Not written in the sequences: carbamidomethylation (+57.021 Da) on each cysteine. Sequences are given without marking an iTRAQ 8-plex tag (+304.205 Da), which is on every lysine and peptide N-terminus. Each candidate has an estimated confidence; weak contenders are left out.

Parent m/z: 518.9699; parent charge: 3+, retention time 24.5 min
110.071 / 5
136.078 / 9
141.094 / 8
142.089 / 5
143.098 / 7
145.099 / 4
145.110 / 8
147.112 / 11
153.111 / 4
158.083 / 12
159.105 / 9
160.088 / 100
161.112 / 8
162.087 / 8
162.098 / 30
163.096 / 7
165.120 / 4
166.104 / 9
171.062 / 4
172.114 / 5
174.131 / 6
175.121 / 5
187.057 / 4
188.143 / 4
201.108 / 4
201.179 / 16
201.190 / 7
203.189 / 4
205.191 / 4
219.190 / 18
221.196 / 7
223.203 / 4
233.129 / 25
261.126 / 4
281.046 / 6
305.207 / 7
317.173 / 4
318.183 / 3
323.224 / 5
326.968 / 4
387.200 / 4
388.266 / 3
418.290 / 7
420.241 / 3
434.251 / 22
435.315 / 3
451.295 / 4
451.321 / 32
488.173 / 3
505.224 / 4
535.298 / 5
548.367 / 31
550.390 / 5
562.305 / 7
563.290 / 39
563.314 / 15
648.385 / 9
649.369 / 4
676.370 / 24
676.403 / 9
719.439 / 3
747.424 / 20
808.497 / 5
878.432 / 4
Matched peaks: 136.08 -> imm(Y), 434.25 -> b1, 451.32 -> y1, 535.30 -> a2, 548.37 -> y2, 563.29 -> b2, 648.39 -> a3, 676.37 -> b3, 747.42 -> b4, 808.50 -> y4
Interpretation: EELAPYPK
Chance of being right: 0.99
Formula: C58[13C]14H115N15[15N]2O20 | Calculated monoisotopic mass: 1553.8915 Da | Share of listed intensity explained: 30% | Bond coverage: 6 of 7 | Organism: Mus musculus | Observed mass: 1553.888 Da

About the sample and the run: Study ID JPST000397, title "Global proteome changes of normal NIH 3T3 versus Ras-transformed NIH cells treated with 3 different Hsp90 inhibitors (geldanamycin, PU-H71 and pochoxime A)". Sample: Mus musculus. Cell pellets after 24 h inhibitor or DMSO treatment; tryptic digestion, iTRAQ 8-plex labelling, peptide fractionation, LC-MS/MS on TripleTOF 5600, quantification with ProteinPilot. Recorded for this sample: material: cultured fibroblast cells; time: 24 h treatment; medium: DMEM with 10% fetal bovine serum; mixed in run: normal NIH-3T3 and Ras-transformed NIH-3T3 cells treated with vehicle (DMSO), geldanamycin, PU-H71 or pochoxime A. Digestion protease: trypsin. Acquired on TripleTOF 5600.